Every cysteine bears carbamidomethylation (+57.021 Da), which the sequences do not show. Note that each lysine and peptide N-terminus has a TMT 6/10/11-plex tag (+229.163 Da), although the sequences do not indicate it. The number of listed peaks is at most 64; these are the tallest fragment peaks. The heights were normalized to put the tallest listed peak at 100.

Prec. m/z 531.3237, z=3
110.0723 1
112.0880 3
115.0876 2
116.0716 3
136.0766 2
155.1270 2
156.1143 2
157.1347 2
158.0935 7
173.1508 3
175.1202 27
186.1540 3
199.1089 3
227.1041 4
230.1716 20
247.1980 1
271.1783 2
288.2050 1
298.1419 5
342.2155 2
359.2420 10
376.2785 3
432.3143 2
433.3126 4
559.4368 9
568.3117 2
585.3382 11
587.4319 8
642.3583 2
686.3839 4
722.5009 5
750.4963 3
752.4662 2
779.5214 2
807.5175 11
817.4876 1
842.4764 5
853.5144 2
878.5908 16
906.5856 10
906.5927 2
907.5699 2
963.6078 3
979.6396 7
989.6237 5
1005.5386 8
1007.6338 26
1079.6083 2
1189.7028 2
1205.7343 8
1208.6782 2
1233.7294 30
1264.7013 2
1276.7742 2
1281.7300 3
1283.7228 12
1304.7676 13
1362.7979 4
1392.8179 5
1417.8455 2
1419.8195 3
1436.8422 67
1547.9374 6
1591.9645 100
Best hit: KYGVTPEALR
How sure: confident
Also possible: n/a
PTMs: only the fixed ones; Elemental formula: C67[13C]8H124N16[15N]2O19; Error: -0.4 ppm; Explained intensity: 69%; Bonds covered: 8 of 9; Organism: Cupriavidus necator
Annotated peaks:
mz,ion
175.1202,y1
288.2050,y2
359.2420,y3
585.3382,y5
686.3839,y6
842.4764,y8
1005.5386,y9
587.4319,b1
750.4963,b2
807.5175,b3
906.5856,b4
1007.6338,b5
1233.7294,b7
1304.7676,b8
1417.8455,b9
158.0935,y1-NH3
271.1783,y2-NH3
342.2155,y3-NH3
568.3117,y5-NH3
989.6237,b5-H2O
559.4368,a1
722.5009,a2
779.5214,a3
878.5908,a4
979.6396,a5
1205.7343,a7
1276.7742,a8
1591.9645,parent
298.1419,internal PEA
112.0880,R-NH3 immonium
136.0766,Y immonium
230.1716,tag ion

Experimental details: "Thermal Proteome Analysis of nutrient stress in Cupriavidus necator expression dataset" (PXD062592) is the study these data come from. Sample from Cupriavidus necator H16. The study examines how Cupriavidus necator H16 responds to nitrogen limitation, which induces PHA bioplastic production. Cells were grown 48 h in minimal gluconate medium with full or limited ammonium. They were compared by expression proteomics and by TMT-labelled thermal proteome profiling of intact cells across a heat gradient. The sample: strain: H16; material: cells. Digestion was done with trypsin. Recorded on Q Exactive. Multiply charged fragments may be listed at their singly charged m/z, since the data were charge-deconvoluted.